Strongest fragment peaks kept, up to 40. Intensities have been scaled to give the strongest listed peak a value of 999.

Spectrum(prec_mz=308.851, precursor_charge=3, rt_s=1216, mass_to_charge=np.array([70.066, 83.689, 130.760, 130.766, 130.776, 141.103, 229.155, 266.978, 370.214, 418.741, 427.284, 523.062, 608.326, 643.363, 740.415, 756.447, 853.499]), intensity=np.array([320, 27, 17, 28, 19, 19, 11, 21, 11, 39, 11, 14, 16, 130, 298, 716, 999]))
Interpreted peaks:
229.155 y2
756.447 y7
853.499 y8
370.214 y7-NH3 2+
418.741 y8-NH3 2+
141.103 a2
70.066 imm(P)
Likeliest peptide: APGSARRPL
Estimated probability: 0.85
Calculated mass: 923.5301 Da; Share of listed intensity explained: 78%; Cleavages seen: 3 of 8; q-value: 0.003; Source protein: Lysosome-associated membrane glycoprotein 1 (LAMP1, P11279)

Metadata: Species: Homo sapiens. Conditions of this sample: material: ovarian tumor tissue; clinical group: high-grade serous ovarian carcinoma; extract: MHC class I immunoprecipitated peptides (W6/32). Protease: none. Tandem mass spectra were obtained on Q Exactive HF.